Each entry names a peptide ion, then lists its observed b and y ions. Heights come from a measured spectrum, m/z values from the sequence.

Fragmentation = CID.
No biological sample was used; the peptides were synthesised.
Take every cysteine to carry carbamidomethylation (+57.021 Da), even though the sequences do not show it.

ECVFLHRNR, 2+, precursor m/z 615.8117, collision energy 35
• productMz 175.119 i 4 id y1
• productMz 289.162 i 9 id y2
• productMz 290.081 i 15 id b2
• productMz 291.665 i 4 id y4++
• productMz 348.207 i 3 id y5++
• productMz 389.149 i 6 id b3
• productMz 421.741 i 9 id y6++
• productMz 445.263 i 7 id y3
• productMz 471.275 i 9 id y7++
• productMz 471.734 i 9 id b7++
• productMz 536.217 i 10 id b4
• productMz 551.290 i 100 id y8++
• productMz 582.322 i 20 id y4
• productMz 649.301 i 2 id b5
• productMz 695.406 i 7 id y5
• productMz 786.360 i 9 id b6
• productMz 842.474 i 6 id y6
• productMz 941.543 i 11 id y7
• productMz 942.461 i 12 id b7
• productMz 1056.504 i 16 id b8
• productMz 1101.573 i 6 id y8

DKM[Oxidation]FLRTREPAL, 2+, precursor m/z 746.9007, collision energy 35
• productMz 244.129 i 2 id b2
• productMz 300.192 i 2 id y3
• productMz 391.165 i 1 id b3
• productMz 404.213 i 2 id b6++
• productMz 429.234 i 1 id y4
• productMz 478.288 i 2 id y8++
• productMz 532.787 i 4 id b8++
• productMz 538.233 i 1 id b4
• productMz 585.336 i 4 id y5
• productMz 597.308 i 27 id b9++
• productMz 625.340 i 2 id y10++
• productMz 651.317 i 1 id b5
• productMz 681.353 i 16 id b11++
• productMz 686.383 i 8 id y6
• productMz 689.387 i 100 id y11++
• productMz 807.418 i 3 id b6
• productMz 842.484 i 1 id y7
• productMz 908.466 i 1 id b7
• productMz 955.568 i 1 id y8
• productMz 1064.567 i 1 id b8
• productMz 1102.637 i 1 id y9
• productMz 1361.699 i 1 id b11

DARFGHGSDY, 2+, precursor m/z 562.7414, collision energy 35
• productMz 182.081 i 2 id y1
• productMz 187.071 i 1 id b2
• productMz 274.135 i 1 id b5++
• productMz 297.108 i 8 id y2
• productMz 342.664 i 11 id b6++
• productMz 343.172 i 11 id b3
• productMz 371.175 i 8 id b7++
• productMz 384.140 i 1 id y3
• productMz 414.691 i 30 id b8++
• productMz 441.162 i 4 id y4
• productMz 469.709 i 3 id y8++
• productMz 472.204 i 100 id b9++
• productMz 490.241 i 3 id b4
• productMz 505.228 i 46 id y9++
• productMz 547.262 i 6 id b5
• productMz 578.221 i 4 id y5
• productMz 635.242 i 2 id y6
• productMz 684.321 i 24 id b6
• productMz 741.343 i 6 id b7
• productMz 782.310 i 5 id y7
• productMz 828.375 i 3 id b8
• productMz 938.411 i 1 id y8
• productMz 943.402 i 2 id b9
• productMz 1009.449 i 1 id y9

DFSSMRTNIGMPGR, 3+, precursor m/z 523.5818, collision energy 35
• productMz 165.100 i 1 id y3++
• productMz 175.119 i 3 id y1
• productMz 230.620 i 1 id y4++
• productMz 232.140 i 1 id y2
• productMz 259.131 i 1 id y5++
• productMz 263.103 i 16 id b2
• productMz 315.673 i 2 id y6++
• productMz 329.193 i 10 id y3
• productMz 350.135 i 3 id b3
• productMz 362.658 i 1 id b6++
• productMz 372.695 i 2 id y7++
• productMz 413.182 i 1 id b7++
• productMz 423.219 i 3 id y8++
• productMz 437.167 i 3 id b4
• productMz 460.234 i 7 id y4
• productMz 470.203 i 8 id b8++
• productMz 501.269 i 11 id y9++
• productMz 517.255 i 30 id y5
• productMz 526.745 i 1 id b9++
• productMz 555.256 i 3 id b10++
• productMz 566.789 i 11 id y10++
• productMz 568.207 i 2 id b5
• productMz 610.305 i 23 id y11++
• productMz 620.776 i 5 id b11++
• productMz 630.339 i 3 id y6
• productMz 653.821 i 100 id y12++
• productMz 669.302 i 1 id b12++
• productMz 697.813 i 3 id b13++
• productMz 724.308 i 2 id b6
• productMz 727.356 i 2 id y13++
• productMz 744.382 i 1 id y7
• productMz 825.356 i 1 id b7
• productMz 845.430 i 1 id y8
• productMz 939.399 i 2 id b8
• productMz 1001.531 i 1 id y9
• productMz 1052.483 i 1 id b9
• productMz 1109.504 i 1 id b10
• productMz 1240.545 i 1 id b11

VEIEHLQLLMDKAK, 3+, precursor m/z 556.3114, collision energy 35
• productMz 173.626 i 1 id y3++
• productMz 218.150 i 1 id y2
• productMz 229.118 i 9 id b2
• productMz 231.140 i 1 id y4++
• productMz 296.660 i 1 id y5++
• productMz 342.202 i 1 id b3
• productMz 346.245 i 2 id y3
• productMz 353.202 i 2 id y6++
• productMz 361.198 i 1 id b6++
• productMz 409.744 i 1 id y7++
• productMz 425.227 i 2 id b7++
• productMz 461.272 i 3 id y4
• productMz 471.245 i 1 id b4
• productMz 473.773 i 2 id y8++
• productMz 481.769 i 3 id b8++
• productMz 530.315 i 2 id y9++
• productMz 538.311 i 7 id b9++
• productMz 592.312 i 11 id y5
• productMz 598.845 i 7 id y10++
• productMz 603.831 i 1 id b10++
• productMz 608.304 i 1 id b5
• productMz 661.345 i 1 id b11++
• productMz 663.366 i 11 id y11++
• productMz 705.396 i 6 id y6
• productMz 719.908 i 100 id y12++
• productMz 721.388 i 18 id b6
• productMz 725.392 i 1 id b12++
• productMz 760.911 i 1 id b13++
• productMz 784.429 i 25 id y13++
• productMz 818.480 i 4 id y7
• productMz 849.446 i 3 id b7
• productMz 946.539 i 1 id y8
• productMz 962.531 i 4 id b8
• productMz 1059.623 i 1 id y9
• productMz 1075.615 i 1 id b9
• productMz 1196.682 i 1 id y10
• productMz 1206.655 i 1 id b10
• productMz 1321.682 i 1 id b11

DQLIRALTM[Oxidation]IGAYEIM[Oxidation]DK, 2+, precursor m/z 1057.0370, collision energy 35
• productMz 357.177 i 3 id b3
• productMz 409.175 i 10 id y3
• productMz 470.261 i 4 id b4
• productMz 522.259 i 19 id y4
• productMz 528.258 i 3 id y9++
• productMz 586.329 i 3 id b10++
• productMz 601.775 i 3 id y10++
• productMz 614.840 i 9 id b11++
• productMz 626.362 i 6 id b5
• productMz 650.358 i 9 id b12++
• productMz 651.302 i 18 id y5
• productMz 652.299 i 4 id y11++
• productMz 697.399 i 6 id b6
• productMz 731.890 i 5 id b13++
• productMz 744.360 i 5 id y13++
• productMz 796.411 i 22 id b14++
• productMz 810.483 i 24 id b7
• productMz 814.365 i 24 id y6
• productMz 822.410 i 4 id y14++
• productMz 852.953 i 5 id b15++
• productMz 878.952 i 23 id y15++
• productMz 885.402 i 15 id y7
• productMz 911.531 i 33 id b8
• productMz 926.471 i 31 id b16++
• productMz 935.494 i 18 id y16++
• productMz 942.424 i 47 id y8
• productMz 983.984 i 19 id b17++
• productMz 999.524 i 100 id y17++
• productMz 1058.566 i 2 id b9
• productMz 1171.650 i 43 id b10
• productMz 1202.543 i 10 id y10
• productMz 1228.672 i 18 id b11
• productMz 1299.709 i 25 id b12
• productMz 1303.591 i 12 id y11
• productMz 1416.675 i 5 id y12
• productMz 1462.772 i 38 id b13
• productMz 1487.712 i 3 id y13
• productMz 1591.815 i 26 id b14
• productMz 1643.813 i 3 id y14
• productMz 1704.899 i 22 id b15
• productMz 1756.897 i 1 id y15
• productMz 1851.934 i 5 id b16
• productMz 1869.981 i 6 id y16
• productMz 1966.961 i 6 id b17

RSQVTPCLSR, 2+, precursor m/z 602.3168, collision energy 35
• productMz 175.119 i 7 id y1
• productMz 244.140 i 6 id b2
• productMz 262.151 i 5 id y2
• productMz 286.661 i 4 id b5++
• productMz 316.663 i 2 id y5++
• productMz 335.188 i 1 id b6++
• productMz 367.187 i 3 id y6++
• productMz 372.199 i 8 id b3
• productMz 375.235 i 6 id y3
• productMz 415.203 i 10 id b7++
• productMz 416.721 i 1 id y7++
• productMz 471.267 i 24 id b4
• productMz 480.750 i 2 id y8++
• productMz 515.261 i 7 id b9++
• productMz 524.266 i 5 id y9++
• productMz 535.266 i 7 id y4
• productMz 572.315 i 100 id b5
• productMz 632.318 i 21 id y5
• productMz 669.368 i 1 id b6
• productMz 733.366 i 22 id y6
• productMz 829.398 i 29 id b7
• productMz 832.435 i 18 id y7
• productMz 942.483 i 33 id b8
• productMz 960.493 i 19 id y8
• productMz 1029.515 i 45 id b9
• productMz 1047.525 i 53 id y9

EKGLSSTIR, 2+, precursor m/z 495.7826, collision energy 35
• productMz 175.119 i 4 id y1
• productMz 258.145 i 7 id b2
• productMz 282.161 i 1 id y5++
• productMz 288.203 i 3 id y2
• productMz 315.166 i 3 id b3
• productMz 352.185 i 1 id b7++
• productMz 367.214 i 1 id y7++
• productMz 389.251 i 7 id y3
• productMz 428.250 i 6 id b4
• productMz 431.261 i 24 id y8++
• productMz 476.283 i 22 id y4
• productMz 515.282 i 2 id b5
• productMz 563.315 i 60 id y5
• productMz 602.314 i 1 id b6
• productMz 676.399 i 11 id y6
• productMz 703.362 i 1 id b7
• productMz 733.420 i 100 id y7
• productMz 816.446 i 2 id b8
• productMz 861.515 i 1 id y8

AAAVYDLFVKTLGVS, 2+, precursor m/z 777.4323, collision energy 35
• productMz 262.140 i 6 id y3
• productMz 313.187 i 4 id b4
• productMz 352.221 i 1 id y7++
• productMz 375.224 i 5 id y4
• productMz 476.250 i 12 id b5
• productMz 476.271 i 12 id y5
• productMz 482.297 i 1 id y9++
• productMz 590.324 i 5 id b11++
• productMz 591.277 i 9 id b6
• productMz 604.366 i 66 id y6
• productMz 621.342 i 1 id y11++
• productMz 670.877 i 4 id y12++
• productMz 675.377 i 53 id b13++
• productMz 703.435 i 32 id y7
• productMz 704.361 i 38 id b7
• productMz 706.395 i 4 id y13++
• productMz 724.911 i 100 id b14++
• productMz 850.503 i 30 id y8
• productMz 851.430 i 42 id b8
• productMz 950.498 i 69 id b9
• productMz 963.587 i 7 id y9
• productMz 1078.593 i 25 id b10
• productMz 1078.614 i 25 id y10
• productMz 1179.641 i 14 id b11
• productMz 1241.678 i 15 id y11
• productMz 1292.725 i 45 id b12
• productMz 1340.746 i 1 id y12
• productMz 1349.746 i 36 id b13
• productMz 1411.783 i 1 id y13
• productMz 1448.815 i 1 id b14